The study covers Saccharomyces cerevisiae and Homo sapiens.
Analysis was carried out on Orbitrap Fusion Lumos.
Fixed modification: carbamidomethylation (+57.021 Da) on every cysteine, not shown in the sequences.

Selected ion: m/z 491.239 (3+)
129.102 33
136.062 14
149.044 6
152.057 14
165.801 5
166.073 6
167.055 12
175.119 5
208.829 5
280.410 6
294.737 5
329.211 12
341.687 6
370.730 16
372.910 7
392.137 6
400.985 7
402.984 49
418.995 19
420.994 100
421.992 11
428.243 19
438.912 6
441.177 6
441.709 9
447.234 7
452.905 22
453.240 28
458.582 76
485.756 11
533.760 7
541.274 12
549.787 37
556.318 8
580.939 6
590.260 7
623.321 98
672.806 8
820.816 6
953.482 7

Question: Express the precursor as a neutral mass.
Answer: 1470.695 Da [(m/z − 1.00728) × 3].

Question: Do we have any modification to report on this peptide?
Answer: Yes, it bears phosphorylation on T6.

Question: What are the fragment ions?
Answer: 175.119: y1; 329.211: y5(2+); 370.730: y6-98(2+); 428.243: y7-98(2+); 458.582: prec-98(3+); 485.756: y8-98(2+); 549.787: y9-98(2+); 590.260: y9-17(2+); 623.321: y10-98(2+); 953.482: y7

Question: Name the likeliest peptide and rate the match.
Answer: KFQDDT[Phospho]LNRVR - almost certain